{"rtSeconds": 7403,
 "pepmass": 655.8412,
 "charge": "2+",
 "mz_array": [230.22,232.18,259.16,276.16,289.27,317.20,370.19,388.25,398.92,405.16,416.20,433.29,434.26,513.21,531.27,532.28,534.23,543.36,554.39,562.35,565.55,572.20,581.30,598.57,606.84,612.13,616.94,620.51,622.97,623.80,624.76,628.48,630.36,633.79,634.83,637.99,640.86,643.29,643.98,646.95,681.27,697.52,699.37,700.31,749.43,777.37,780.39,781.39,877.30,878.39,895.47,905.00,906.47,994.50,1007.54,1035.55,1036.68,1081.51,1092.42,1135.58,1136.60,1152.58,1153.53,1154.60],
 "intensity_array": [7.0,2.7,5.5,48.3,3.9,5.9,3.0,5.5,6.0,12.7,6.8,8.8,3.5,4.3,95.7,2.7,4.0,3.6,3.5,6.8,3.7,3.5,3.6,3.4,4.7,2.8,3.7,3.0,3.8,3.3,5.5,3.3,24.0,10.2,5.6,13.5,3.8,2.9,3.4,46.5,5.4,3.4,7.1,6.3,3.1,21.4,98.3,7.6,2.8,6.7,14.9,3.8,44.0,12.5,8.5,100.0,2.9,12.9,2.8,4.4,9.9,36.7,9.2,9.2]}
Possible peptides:
  [TMT6plex]-SVDVFEETR: 99%
Precursor mass error: -2.9 ppm | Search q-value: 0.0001 | Source protein: Homogentisate 1,2-dioxygenase (Hgd, A6IR88) | Species: Rattus norvegicus | Precursor neutral mass: 1309.668 Da
Peak identities:
y2: 276.16
a1: 289.27
b1: 317.20
y3: 405.16
b2: 416.20
b3-H2O: 513.21
b3: 531.27
b3 13C: 532.28
y4: 534.23
b4: 630.36
p-H2O++: 646.95
y5: 681.27
a5: 749.43
b5: 777.37
y6: 780.39
y6 13C: 781.39
y7-H2O: 877.30
y7: 895.47
b6: 906.47
y8: 994.50
a7: 1007.54
b7: 1035.55
b7 13C: 1036.68
b8: 1136.60

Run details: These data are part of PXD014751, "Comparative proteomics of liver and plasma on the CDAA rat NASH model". Taxon: Rattus norvegicus. Experimental condition: strain: Han Wistar (RjHan:WI); time: 12 weeks on diet; diet: CDAA and CSAA animals mixed in one TMT plex. The enzyme used for digestion was trypsin. Instrument used: Orbitrap Fusion Lumos. Fragmentation used: CID. MS2 resolution: low (0.5 m/z tolerance).